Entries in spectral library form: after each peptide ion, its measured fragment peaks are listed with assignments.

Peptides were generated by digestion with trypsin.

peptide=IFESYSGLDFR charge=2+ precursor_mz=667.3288
86.09, 699 (imm L/I)
91.05, 140
101.07, 280
120.08, 280
136.07, 140
136.08, 140
152.05, 140
153.07, 140
213.07, 140
217.08, 140
228.10, 140
228.13, 140
233.16, 280
233.29, 140
235.12, 140
244.10, 140
249.12, 140
260.09, 140
261.15, 280
277.12, 280
281.10, 140
305.16, 280 (y2-NH3)
308.17, 140
322.18, 420 (y2)
322.20, 420
325.17, 140
337.12, 280
341.03, 140
346.12, 140
346.15, 280
355.08, 140
389.23, 140
425.25, 140
437.21, 140 (y3)
444.14, 140
460.19, 140
478.26, 140
481.22, 140
488.19, 140
490.16, 140
501.25, 140
567.28, 140
601.79, 140 (y10-H2O++)
607.34, 280 (y5)
678.12, 140
690.29, 140
694.36, 559 (y6)
694.41, 140
698.36, 140
769.46, 140
793.39, 140
816.38, 140
822.43, 140
849.51, 140
851.42, 140
857.42, 420 (y7)
873.42, 140
944.46, 699 (y8)
1055.50, 140 (y9-H2O)
1056.55, 140
1073.49, 999 (y9)
1073.52, 859
1162.57, 140
1202.69, 140
1220.57, 420 (y10)
1220.63, 280
Chance of being right: 99%

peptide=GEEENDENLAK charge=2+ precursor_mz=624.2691
84.04, 101 (imm E-H2O)
84.08, 76 (imm K-NH3)
102.05, 137 (imm E)
102.06, 73
110.07, 64
129.10, 101
130.09, 119 (y1-NH3)
141.06, 121
141.07, 223
147.11, 344
159.08, 468 (a2)
187.07, 785
200.13, 64
213.08, 128
218.15, 597 (y2)
226.08, 64
228.13, 91
230.07, 73
231.09, 119
241.07, 221
241.09, 91
244.09, 91
245.07, 146
259.09, 146
272.17, 82
316.11, 287 (b3)
331.22, 91
331.23, 194 (y3)
341.10, 73
346.15, 64
355.13, 110
359.11, 155
364.17, 76
370.11, 67
373.14, 64
413.13, 64
424.14, 67
428.25, 101 (y4-NH3)
437.17, 64
445.16, 87 (b4)
445.26, 73
445.28, 337 (y4)
452.13, 103
470.16, 73
473.14, 64
473.17, 102
523.31, 76
531.23, 64 (y9++)
531.25, 106
541.20, 106
543.23, 87
556.31, 110 (y5-H2O)
557.28, 66
574.32, 423 (y5)
574.34, 112
581.18, 67
584.19, 82
586.25, 87
599.21, 91
602.20, 82
614.30, 101
615.28, 94 (precursor-H2O++)
639.19, 91
689.32, 121
689.35, 432 (y6)
697.27, 146
713.24, 76
756.34, 83
768.32, 103
786.25, 73 (b7-NH3)
786.36, 185 (y7-NH3)
803.35, 148
803.38, 597
803.40, 562 (y7)
803.43, 121
826.31, 128
826.34, 110
844.33, 73
897.35, 110
914.43, 155 (y8-H2O)
915.39, 91
932.40, 291
932.43, 821 (y8)
932.46, 291
943.38, 73
1025.45, 119
1025.46, 112
1030.39, 82 (b9)
1043.42, 73
1043.46, 276
1043.47, 140 (y9-H2O)
1043.48, 148
1061.45, 300
1061.48, 999 (y9)
1083.46, 71
1122.49, 106
1157.52, 185
1158.50, 73
1211.50, 131
1245.61, 297
Chance of being right: 99%